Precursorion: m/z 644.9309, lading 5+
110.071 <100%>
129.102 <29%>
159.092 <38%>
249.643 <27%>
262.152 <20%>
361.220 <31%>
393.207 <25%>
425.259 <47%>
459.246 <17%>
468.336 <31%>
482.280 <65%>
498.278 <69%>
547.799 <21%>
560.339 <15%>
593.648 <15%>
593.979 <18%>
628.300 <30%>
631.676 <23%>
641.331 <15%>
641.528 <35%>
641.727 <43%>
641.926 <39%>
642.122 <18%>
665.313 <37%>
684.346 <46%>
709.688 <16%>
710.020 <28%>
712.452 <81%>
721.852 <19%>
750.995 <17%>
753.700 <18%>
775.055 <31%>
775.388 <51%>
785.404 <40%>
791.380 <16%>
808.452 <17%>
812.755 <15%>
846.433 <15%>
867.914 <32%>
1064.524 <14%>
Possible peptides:
* RVIVPFHNMGGGTKFHISDDGGLTWHVSR	highly likely
Modifications: none; Molecular formula: C144H218N44O39S; Calculated monoisotopic mass: 3219.6149 Da; Share of listed intensity explained: 80%; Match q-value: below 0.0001; Source protein: exo-alpha-sialidase (Amuc_1547, B2ULI1); Protein positions: 165-193; Measured neutral mass: 3219.618 Da
Marked peaks: 262.152 = y2, 361.220 = y3, 498.278 = y4, 249.643 = y4++, 785.404 = y6, 393.207 = y6++, 665.313 = y12++, 721.852 = y13++, 709.688 = y20+++, 791.380 = y22+++, 468.336 = b4, 712.452 = b6, 425.259 = b7++, 482.280 = b8++, 547.799 = b9++, 593.648 = b16+++, 775.055 = b22+++, 812.755 = b23+++, 846.433 = b24+++, 641.331 = parent-H2O^5, 641.528 = parent-NH3^5, 110.071 = immonium H, 159.092 = immonium W, 593.979 = b16+++ 13C, 641.727 = parent-NH3^5 13C, 641.926 = parent-NH3^5 13C2, 642.122 = parent-NH3^5 13C3, 710.020 = y20+++ 13C, 775.388 = b22+++ 13C

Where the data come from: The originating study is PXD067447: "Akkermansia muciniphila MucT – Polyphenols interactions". The sample was prepared from Akkermansia muciniphila ATCC BAA-835. The sample: strain: MucT (ATCC BAA-835); material: cells; medium: basal medium; treatment: vehicle control; time: 21 h. Protease: trypsin. Acquisition: HCD on Orbitrap Exploris 480.